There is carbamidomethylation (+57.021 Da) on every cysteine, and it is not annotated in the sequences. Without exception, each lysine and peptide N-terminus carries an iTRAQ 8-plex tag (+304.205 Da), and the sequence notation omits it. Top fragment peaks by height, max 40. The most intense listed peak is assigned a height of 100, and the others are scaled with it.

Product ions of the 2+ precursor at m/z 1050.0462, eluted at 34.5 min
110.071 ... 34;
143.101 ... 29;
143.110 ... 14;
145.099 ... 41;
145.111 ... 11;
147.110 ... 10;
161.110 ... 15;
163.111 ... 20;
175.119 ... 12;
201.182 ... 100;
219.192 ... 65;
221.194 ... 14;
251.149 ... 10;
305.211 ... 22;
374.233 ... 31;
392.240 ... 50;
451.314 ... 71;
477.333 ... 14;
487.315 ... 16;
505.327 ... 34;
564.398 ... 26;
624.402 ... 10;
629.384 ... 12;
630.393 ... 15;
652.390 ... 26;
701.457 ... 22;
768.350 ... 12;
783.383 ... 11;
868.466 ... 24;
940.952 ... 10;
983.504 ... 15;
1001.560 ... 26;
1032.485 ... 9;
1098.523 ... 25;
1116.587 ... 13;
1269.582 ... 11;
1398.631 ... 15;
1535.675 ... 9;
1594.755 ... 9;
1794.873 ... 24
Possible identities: {"SLFTDDDGNEHLK": "99%"}
Modified residues: only the fixed ones
Molecular formula: C77[13C]14H143N23[15N]2O31
Calculated mass: 2098.0792 Da
Precursor error: -0.7 ppm
Intensity explained: 53%
Cleavages seen: 10 of 12
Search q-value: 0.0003
Precursor neutral mass: 2098.078 Da
Order not fixed by the main ion series: T4-D5, G8-N9
Fragment assignments:
451.314	y1+ +K
564.398	y2+ +L
701.457	y3+ +H
1001.560	y6+ +GNE
1116.587	y7+ +D
1594.755	y11+
392.240	b1+ +S
505.327	b2+ +L
652.390	b3+ +F
868.466	b5+ +TD
983.504	b6+ +D
1098.523	b7+ +D
1269.582	b9+ +GN
1398.631	b10+ +E
1535.675	b11+ +H
768.350	b11++
487.315	b2-H2O+
477.333	a2+
624.402	a3+
251.149	int. HL
110.071	imm. H
305.211	cleaved tag

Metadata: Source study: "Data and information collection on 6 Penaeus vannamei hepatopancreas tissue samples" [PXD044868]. Organism: Penaeus vannamei. Recorded for this sample: material: hepatopancreas; treatment: white spot syndrome virus infection; time: 12 h post infection. Digestion of the proteins employed trypsin. Instrument for these spectra: Q Exactive HF.